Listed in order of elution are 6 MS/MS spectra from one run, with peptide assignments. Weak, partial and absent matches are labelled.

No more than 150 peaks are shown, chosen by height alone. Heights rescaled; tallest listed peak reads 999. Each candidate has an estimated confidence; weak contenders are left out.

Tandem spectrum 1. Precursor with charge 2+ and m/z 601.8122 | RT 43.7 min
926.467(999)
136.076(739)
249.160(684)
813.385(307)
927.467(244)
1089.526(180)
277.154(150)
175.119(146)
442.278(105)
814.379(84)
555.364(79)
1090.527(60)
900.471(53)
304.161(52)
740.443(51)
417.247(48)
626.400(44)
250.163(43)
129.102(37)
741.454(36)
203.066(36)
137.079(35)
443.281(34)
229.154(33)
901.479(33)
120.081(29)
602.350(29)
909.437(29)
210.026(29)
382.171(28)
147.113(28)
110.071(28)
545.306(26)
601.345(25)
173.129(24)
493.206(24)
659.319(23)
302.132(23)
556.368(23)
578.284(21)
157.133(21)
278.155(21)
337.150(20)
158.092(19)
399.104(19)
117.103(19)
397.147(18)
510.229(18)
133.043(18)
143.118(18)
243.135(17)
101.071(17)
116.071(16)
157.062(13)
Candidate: LYLN(-17.03)GNQIER 0.35; or LYLNGN(-17.03)QIER 0.35
The site of the modification is ambiguous.
Observed mass: 1201.610 Da
Ion assignments (top candidate): 101.071 -> imm(Q), 136.076 -> imm(Y), 137.079 -> imm(Y) M+1, 158.092 -> y1-NH3, 175.119 -> y1, 243.135 -> int IE, 249.160 -> a2, 250.163 -> a2 M+1, 277.154 -> b2, 278.155 -> b2 M+1, 304.161 -> y2, 382.171 -> int LN(-17.03)GN, 397.147 -> int N(-17.03)GNQ, 417.247 -> y3, 545.306 -> y4, 813.385 -> y7, 909.437 -> y8-NH3, 926.467 -> y8, 927.467 -> y8 M+1, 1089.526 -> y9, 1090.527 -> y9 M+1

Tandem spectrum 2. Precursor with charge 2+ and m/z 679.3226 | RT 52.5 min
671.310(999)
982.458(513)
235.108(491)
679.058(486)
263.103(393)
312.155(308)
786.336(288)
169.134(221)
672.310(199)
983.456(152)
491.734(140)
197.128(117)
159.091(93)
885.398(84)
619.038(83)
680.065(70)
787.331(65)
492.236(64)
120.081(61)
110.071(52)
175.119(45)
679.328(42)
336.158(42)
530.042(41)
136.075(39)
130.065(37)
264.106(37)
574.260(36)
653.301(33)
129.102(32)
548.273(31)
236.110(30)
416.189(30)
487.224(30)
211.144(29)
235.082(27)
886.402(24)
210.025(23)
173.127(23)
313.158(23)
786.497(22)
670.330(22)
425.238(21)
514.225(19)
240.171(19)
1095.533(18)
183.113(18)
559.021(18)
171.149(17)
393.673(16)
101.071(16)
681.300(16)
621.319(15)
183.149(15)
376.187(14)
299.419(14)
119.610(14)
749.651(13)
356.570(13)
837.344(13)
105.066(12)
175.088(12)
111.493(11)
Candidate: DFLPVDPSASN(-17.03)GR 0.70
Observed mass: 1356.631 Da
Ion assignments: 120.081 -> imm(F), 169.134 -> int PV-CO, 175.119 -> y1, 183.149 -> int LP-CO, 197.128 -> int PV, 211.144 -> int LP, 235.108 -> a2, 236.110 -> a2 M+1, 263.103 -> b2, 264.106 -> b2 M+1, 312.155 -> int PVD, 313.158 -> int PVD M+1, 336.158 -> y7 2+, 376.187 -> b3, 393.673 -> y8 2+, 416.189 -> y4, 425.238 -> int LPVD, 487.224 -> y5, 491.734 -> y10 2+, 492.236 -> y10 2+ M+1, 548.273 -> y11 2+, 574.260 -> y6, 653.301 -> y7-H2O, 671.310 -> y7, 672.310 -> y7 M+1, 786.336 -> y8, 885.398 -> y9, 886.402 -> y9 M+1, 982.458 -> y10, 983.456 -> y10 M+1, 1095.533 -> y11

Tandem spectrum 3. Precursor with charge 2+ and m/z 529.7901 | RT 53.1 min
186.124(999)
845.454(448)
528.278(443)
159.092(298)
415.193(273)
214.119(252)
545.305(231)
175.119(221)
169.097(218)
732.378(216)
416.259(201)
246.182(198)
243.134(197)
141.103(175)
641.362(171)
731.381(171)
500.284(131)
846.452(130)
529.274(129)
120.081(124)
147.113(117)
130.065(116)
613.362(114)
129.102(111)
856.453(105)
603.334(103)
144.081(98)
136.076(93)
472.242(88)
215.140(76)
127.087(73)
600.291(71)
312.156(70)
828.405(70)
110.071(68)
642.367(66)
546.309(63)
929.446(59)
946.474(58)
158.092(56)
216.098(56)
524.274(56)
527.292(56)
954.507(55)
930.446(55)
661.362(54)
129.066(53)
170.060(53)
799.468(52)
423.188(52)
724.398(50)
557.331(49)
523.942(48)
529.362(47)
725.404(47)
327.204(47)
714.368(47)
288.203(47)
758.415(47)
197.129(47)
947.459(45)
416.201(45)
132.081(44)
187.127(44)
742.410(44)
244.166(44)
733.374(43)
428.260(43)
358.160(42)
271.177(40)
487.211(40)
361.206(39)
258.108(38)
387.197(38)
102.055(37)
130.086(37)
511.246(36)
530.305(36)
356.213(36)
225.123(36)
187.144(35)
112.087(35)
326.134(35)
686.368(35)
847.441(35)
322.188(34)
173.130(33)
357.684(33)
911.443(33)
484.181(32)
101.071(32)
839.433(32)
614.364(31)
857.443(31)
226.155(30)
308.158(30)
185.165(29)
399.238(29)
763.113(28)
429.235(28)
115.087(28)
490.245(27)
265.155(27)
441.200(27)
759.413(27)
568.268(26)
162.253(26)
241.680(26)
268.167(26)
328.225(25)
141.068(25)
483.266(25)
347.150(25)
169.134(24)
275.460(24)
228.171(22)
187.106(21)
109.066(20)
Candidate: NVLELT(+27.99)DVK 0.90
PTMs: formylation on T6; Chemical formula: C46H79N11O17; Precursor mass error: +0.1 ppm; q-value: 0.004; Observed mass: 1057.566 Da; Order not shown by the fragments: N1-V2
Ion assignments: 102.055 -> imm(E), 129.102 -> y1-H2O, 130.086 -> y1-NH3, 147.113 -> y1, 186.124 -> a2, 187.127 -> a2 M+1, 214.119 -> b2, 228.171 -> y2-H2O, 246.182 -> y2, 327.204 -> b3, 357.684 -> y6-H2O 2+, 358.160 -> int LT(+27.99)D, 361.206 -> y3, 472.242 -> y4-H2O, 490.245 -> y4, 603.334 -> y5, 714.368 -> y6-H2O, 732.378 -> y6, 733.374 -> y6 M+1, 845.454 -> y7, 846.452 -> y7 M+1

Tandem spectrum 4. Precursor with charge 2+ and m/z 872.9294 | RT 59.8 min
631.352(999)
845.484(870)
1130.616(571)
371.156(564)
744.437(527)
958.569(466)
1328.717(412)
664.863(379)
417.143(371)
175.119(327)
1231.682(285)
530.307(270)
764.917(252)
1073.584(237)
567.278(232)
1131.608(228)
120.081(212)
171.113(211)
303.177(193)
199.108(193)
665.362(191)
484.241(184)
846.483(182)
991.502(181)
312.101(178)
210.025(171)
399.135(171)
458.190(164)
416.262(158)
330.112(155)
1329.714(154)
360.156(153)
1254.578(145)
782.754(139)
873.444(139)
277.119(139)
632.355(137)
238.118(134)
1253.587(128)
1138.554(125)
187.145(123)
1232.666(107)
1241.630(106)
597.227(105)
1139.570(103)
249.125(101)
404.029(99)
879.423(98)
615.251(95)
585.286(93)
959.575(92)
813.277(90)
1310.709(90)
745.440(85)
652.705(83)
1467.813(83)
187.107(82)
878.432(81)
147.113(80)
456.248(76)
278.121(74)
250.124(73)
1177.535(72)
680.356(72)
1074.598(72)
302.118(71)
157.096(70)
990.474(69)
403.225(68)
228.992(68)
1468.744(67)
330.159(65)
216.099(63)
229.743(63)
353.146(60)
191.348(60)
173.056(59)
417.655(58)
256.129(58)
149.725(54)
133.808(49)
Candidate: C(+39.99)SVSPTGDLTITNIQR 0.70
Observed mass: 1743.844 Da
Ion assignments: 171.113 -> int PT-CO, 173.056 -> int GD, 175.119 -> y1, 187.107 -> int SV, 199.108 -> int PT, 216.099 -> int TN, 238.118 -> int PTG-H2O, 256.129 -> int PTG, 302.118 -> a3, 303.177 -> y2, 312.101 -> b3-H2O, 330.112 -> b3, 371.156 -> int PTGD, 399.135 -> b4-H2O, 416.262 -> y3, 417.143 -> b4, 484.241 -> int PTGDL, 530.307 -> y4, 585.286 -> int PTGDLT, 631.352 -> y5, 632.355 -> y5 M+1, 664.863 -> y12 2+, 665.362 -> y12 2+ M+1, 744.437 -> y6, 745.440 -> y6 M+1, 845.484 -> y7, 846.483 -> y7 M+1, 958.569 -> y8, 959.575 -> y8 M+1, 1130.616 -> y10, 1310.709 -> y12-H2O, 1328.717 -> y12, 1329.714 -> y12 M+1

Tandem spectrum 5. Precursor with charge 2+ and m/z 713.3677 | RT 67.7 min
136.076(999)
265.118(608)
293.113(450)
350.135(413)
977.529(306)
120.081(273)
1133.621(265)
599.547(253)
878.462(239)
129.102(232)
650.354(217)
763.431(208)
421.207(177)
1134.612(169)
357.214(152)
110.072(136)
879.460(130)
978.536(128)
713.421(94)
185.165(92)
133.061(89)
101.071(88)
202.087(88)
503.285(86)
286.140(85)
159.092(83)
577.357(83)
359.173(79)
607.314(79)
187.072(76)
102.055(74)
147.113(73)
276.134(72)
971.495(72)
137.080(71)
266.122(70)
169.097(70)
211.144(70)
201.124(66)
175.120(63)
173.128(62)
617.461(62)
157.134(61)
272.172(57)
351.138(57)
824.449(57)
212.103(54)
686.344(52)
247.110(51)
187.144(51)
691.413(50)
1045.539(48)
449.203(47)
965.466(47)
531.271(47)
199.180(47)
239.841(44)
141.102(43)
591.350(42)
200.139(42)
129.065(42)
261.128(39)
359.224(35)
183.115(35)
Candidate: YEGVVDIFQT(+27.99)VK 0.85
PTMs: formylation on T10; Chemical formula: C66H100N14O21; Precursor mass error: +1.5 ppm; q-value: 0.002; Observed mass: 1424.721 Da; Order not shown by the fragments: Y1-E2, Q9-V11
Ion assignments: 101.071 -> imm(Q), 102.055 -> imm(E), 120.081 -> imm(F), 129.102 -> y1-H2O, 136.076 -> imm(Y), 137.080 -> imm(Y) M+1, 147.113 -> y1, 187.072 -> int EG, 265.118 -> a2, 266.122 -> a2 M+1, 276.134 -> int FQ, 286.140 -> int EGV, 293.113 -> b2, 350.135 -> b3, 351.138 -> b3 M+1, 357.214 -> y3-H2O, 421.207 -> a4, 449.203 -> b4, 503.285 -> y4, 650.354 -> y5, 763.431 -> y6, 878.462 -> y7, 879.460 -> y7 M+1, 977.529 -> y8, 978.536 -> y8 M+1, 1133.621 -> y10

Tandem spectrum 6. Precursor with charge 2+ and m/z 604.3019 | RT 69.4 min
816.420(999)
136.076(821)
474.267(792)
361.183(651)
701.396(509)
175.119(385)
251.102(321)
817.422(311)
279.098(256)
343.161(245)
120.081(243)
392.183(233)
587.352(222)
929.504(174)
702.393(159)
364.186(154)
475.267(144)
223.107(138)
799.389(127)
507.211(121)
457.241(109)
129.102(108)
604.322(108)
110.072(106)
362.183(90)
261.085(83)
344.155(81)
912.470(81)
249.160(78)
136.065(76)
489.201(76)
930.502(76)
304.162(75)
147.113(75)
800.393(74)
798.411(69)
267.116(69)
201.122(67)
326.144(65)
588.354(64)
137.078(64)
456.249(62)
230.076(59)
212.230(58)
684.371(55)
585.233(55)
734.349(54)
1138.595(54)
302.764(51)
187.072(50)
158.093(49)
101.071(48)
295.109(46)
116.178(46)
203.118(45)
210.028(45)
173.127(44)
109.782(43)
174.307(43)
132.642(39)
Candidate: (+27.99)-SYLDNILGER 0.90
PTMs: formylation on the N-terminus; Chemical formula: C52H82N14O19; Precursor mass error: +1.0 ppm; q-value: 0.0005; Observed mass: 1206.589 Da; Order not shown by the fragments: S1-Y2
Ion assignments: 136.076 -> imm(Y), 137.078 -> imm(Y) M+1, 158.093 -> y1-NH3, 175.119 -> y1, 187.072 -> int GE, 230.076 -> int DN, 251.102 -> a2, 261.085 -> b2-H2O, 279.098 -> b2, 304.162 -> y2, 343.161 -> int LDN, 344.155 -> y3-NH3, 361.183 -> y3, 362.183 -> y3 M+1, 364.186 -> a3, 392.183 -> b3, 456.249 -> int LDNI, 457.241 -> y4-NH3, 474.267 -> y4, 475.267 -> y4 M+1, 489.201 -> b4-H2O, 507.211 -> b4, 587.352 -> y5, 588.354 -> y5 M+1, 684.371 -> y6-NH3, 701.396 -> y6, 702.393 -> y6 M+1, 798.411 -> y7-H2O, 799.389 -> y7-NH3, 800.393 -> y7-NH3 M+1, 816.420 -> y7, 817.422 -> y7 M+1, 912.470 -> y8-NH3, 929.504 -> y8, 930.502 -> y8 M+1

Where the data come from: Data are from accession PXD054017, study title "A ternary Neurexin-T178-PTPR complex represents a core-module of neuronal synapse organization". Species listed for the study: Mus musculus and Rattus norvegicus. The sample: genotype: T178B knockdown (shRNA); treatment: affinity purification with anti-PTPRS; method: Q Exactive HF-X, HCD top25. Proteolytic enzyme: trypsin.